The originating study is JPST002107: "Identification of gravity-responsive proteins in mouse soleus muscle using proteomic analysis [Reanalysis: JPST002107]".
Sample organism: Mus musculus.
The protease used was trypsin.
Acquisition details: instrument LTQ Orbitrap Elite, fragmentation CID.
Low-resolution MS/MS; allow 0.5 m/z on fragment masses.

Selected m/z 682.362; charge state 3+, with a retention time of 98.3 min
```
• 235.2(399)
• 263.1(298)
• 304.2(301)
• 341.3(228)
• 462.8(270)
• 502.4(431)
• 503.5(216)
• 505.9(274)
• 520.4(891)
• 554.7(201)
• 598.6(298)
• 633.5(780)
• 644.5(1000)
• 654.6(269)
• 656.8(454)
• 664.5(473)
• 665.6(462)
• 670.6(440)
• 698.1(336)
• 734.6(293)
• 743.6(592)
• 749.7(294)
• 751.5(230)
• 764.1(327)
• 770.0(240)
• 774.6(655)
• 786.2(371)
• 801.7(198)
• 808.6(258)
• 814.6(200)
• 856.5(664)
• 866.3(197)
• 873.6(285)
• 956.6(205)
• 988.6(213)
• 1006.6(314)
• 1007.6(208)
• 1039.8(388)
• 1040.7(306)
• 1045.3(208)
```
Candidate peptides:
1. DFASVLTNASPQAVNLLER | near certain
Explained intensity: 53% | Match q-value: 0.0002 | Measured neutral mass: 2044.064 Da | Stretches of unproven order: D1-A3, S4-L6, N8-S10, P11-Q12, N15-L17, E18-R19
Peak annotations: 304.2 is y2 | 644.5 is y5 | 743.6 is y6 | 814.6 is y7 | 1039.8 is y9 | 656.8 is y12^2 | 856.5 is y16^2 | 633.5 is b6 | 734.6 is b7 | 1006.6 is b10 | 956.6 is y18-H2O^2 | 502.4 is b5-H2O | 749.7 is b15-H2O^2 | 235.2 is a2 | 520.4 is y9^2 or b5 | 1007.6 is b10 M+1 | 1040.7 is y9 M+1